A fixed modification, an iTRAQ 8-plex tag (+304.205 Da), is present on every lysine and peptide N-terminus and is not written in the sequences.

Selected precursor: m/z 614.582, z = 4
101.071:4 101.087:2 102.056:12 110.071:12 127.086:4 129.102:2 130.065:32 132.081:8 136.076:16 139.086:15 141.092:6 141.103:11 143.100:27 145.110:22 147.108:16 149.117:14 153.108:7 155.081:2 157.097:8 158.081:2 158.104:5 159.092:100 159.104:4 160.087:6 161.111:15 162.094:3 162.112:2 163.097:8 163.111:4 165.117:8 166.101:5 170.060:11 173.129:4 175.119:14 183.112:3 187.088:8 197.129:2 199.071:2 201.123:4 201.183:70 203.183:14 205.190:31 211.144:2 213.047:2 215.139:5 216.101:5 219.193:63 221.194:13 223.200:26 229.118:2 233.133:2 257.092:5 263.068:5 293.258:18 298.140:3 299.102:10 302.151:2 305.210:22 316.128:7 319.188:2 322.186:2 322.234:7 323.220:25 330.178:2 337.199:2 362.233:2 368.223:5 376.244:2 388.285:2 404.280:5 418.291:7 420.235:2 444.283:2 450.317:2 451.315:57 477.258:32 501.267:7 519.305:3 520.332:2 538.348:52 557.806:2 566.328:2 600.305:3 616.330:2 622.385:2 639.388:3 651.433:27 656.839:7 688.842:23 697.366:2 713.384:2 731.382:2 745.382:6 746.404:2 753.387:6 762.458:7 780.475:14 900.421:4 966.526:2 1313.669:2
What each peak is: y1 +K 451.32 | y2 +S 538.35 | y3 +L 651.43 | y4 +E 780.48 | b1 +G 362.23 | b2 +D 477.26 | b7(2+) 501.27 | b8(2+) +I 557.81 | b10(2+) +DM[Oxidation] 688.84 | b11(2+) +I 745.38 | y2-H2O 520.33 | y4-H2O 762.46 | internal-PAE 298.14 | E immonium 102.06 | W immonium 159.09 | intact tag 305.21
Candidate peptides: {"GDARPAEIDM[Oxidation]IWELSK": "99%"}
Formula: C94[13C]14H175N27[15N]2O33S
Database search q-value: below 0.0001
Residues the ladder does not order: A3-E7, D9-M10

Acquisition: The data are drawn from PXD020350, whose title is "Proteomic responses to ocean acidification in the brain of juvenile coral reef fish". Sample origin: Acanthochromis polyacanthus. Recorded for this sample: material: whole brain; time: juvenile, 5 weeks old; extract: protein, tryptic peptides, SCX fractionated; mixed channels: control and elevated CO2 (short-term, long-term, inter-generational) for sensitive and tolerant parental phenotypes. Digestion of the proteins employed trypsin. The instrument used was Q Exactive HF.